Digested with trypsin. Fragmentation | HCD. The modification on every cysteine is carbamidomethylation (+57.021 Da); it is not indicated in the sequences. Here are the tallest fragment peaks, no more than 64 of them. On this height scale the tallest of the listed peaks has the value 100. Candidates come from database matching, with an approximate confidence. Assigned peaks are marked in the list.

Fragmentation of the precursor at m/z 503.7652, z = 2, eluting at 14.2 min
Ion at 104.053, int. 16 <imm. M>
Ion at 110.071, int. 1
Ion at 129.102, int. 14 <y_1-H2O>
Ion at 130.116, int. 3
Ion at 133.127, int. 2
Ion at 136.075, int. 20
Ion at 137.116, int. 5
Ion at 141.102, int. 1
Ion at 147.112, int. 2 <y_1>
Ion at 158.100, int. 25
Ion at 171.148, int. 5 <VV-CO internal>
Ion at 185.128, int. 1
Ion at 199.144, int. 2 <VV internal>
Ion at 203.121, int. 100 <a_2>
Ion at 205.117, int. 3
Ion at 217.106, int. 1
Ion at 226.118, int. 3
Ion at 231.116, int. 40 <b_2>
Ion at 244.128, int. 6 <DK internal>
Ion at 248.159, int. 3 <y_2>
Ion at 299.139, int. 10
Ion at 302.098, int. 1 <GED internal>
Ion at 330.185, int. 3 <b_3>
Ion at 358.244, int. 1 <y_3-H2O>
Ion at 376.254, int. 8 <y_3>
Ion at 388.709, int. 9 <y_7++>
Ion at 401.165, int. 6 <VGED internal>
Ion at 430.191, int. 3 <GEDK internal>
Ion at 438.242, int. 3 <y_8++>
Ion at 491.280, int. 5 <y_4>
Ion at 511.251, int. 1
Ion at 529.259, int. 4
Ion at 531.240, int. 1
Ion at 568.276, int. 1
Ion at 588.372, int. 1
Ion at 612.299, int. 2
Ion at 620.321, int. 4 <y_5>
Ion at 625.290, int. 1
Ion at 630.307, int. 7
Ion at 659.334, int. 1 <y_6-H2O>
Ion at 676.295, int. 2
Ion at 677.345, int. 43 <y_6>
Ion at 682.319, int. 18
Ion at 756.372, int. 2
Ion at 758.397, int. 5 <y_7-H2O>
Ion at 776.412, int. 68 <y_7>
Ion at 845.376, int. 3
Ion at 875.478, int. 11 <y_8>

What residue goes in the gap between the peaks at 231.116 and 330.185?
The step is 99.069; valine (V) has residue mass 99.068 and matches it.

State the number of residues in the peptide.
It contains 9 residues.

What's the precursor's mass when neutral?
Using (m/z − 1.00728) × 2, the mass is 1005.516 Da.

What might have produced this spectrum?
MVVGEDKTK [99%]

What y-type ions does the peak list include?
y1, y2, y3, y4, y5, y6, y7 and y8.

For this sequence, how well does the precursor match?
The expected m/z is 503.7655, making the error -0.6 ppm.

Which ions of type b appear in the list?
b2 and b3.

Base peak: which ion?
You are looking at a_2 at m/z 203.121, which corresponds to the first 2 residues (MV), charge 1+, minus CO.